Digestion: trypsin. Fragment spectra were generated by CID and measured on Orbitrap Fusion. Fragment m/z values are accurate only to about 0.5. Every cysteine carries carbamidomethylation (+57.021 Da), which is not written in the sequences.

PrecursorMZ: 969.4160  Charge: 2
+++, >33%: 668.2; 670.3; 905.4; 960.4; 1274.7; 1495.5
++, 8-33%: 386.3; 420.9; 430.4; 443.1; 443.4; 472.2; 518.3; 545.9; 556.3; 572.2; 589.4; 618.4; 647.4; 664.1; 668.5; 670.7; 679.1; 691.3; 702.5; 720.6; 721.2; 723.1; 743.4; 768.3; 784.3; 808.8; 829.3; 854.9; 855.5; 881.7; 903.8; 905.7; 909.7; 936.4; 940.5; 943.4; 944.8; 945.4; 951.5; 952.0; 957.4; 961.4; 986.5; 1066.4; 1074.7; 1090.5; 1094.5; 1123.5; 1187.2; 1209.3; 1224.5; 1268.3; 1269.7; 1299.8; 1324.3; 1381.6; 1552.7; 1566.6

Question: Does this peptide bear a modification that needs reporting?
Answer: None to report.

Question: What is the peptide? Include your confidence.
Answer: QGWYECQMGQGGLGPGGR
How sure: very strong, 99%
Also possible: -

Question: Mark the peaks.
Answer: y4 386.3; y5 443.4; y6 556.3; y8 670.3; y10 855.5; y11 986.5; y13 1274.7; y14++ 702.5; y15 1566.6; y17++ 905.4; b5 664.1; b10 1268.3; b13 1495.5; b14 1552.7; b4-NH3 518.3; b8-NH3 1066.4; b9-NH3 1123.5; prec-H2O++ 960.4

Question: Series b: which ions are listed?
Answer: b5, b10, b13 and b14.

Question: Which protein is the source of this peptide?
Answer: Beta-glucosidase (AB1Y20_018712, A0AB34JPX0), residues 225 to 242.

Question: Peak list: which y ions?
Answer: y4, y5, y6, y8, y10, y11, y13, y14, y15 and y17.